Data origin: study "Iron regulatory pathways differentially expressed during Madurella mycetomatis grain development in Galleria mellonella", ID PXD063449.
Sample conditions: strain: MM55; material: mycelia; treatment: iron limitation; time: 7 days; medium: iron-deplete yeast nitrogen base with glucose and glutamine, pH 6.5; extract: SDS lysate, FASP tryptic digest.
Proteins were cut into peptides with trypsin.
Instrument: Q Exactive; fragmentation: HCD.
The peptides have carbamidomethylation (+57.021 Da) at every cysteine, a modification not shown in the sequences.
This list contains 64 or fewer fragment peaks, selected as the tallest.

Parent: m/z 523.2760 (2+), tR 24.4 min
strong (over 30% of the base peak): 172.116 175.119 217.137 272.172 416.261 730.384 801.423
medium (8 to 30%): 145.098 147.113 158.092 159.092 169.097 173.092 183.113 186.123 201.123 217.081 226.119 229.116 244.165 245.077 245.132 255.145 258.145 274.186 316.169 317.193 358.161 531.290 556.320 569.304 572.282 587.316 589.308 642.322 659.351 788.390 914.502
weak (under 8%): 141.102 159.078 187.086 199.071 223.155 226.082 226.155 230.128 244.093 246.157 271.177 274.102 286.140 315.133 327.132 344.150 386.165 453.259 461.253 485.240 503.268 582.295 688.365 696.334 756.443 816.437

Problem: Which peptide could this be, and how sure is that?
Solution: MLAAQDVAAR (almost certain, 99%)

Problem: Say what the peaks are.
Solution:
158.092 y1-NH3
175.119 y1
217.137 a2
244.093 internal QD
245.132 b2
246.157 y2
286.140 internal DVA
315.133 internal AQD
316.169 b3
317.193 y3
386.165 internal AAQD
416.261 y4
531.290 y5
642.322 y6-NH3
659.351 y6
730.384 y7
801.423 y8
914.502 y9

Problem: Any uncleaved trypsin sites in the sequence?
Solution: No.

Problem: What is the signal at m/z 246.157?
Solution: The ion y2 accounts for m/z 246.157: the last 2 residues (AR), charge 1+.

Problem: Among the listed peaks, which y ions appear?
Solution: y1, y2, y3, y4, y5, y6, y7, y8 and y9.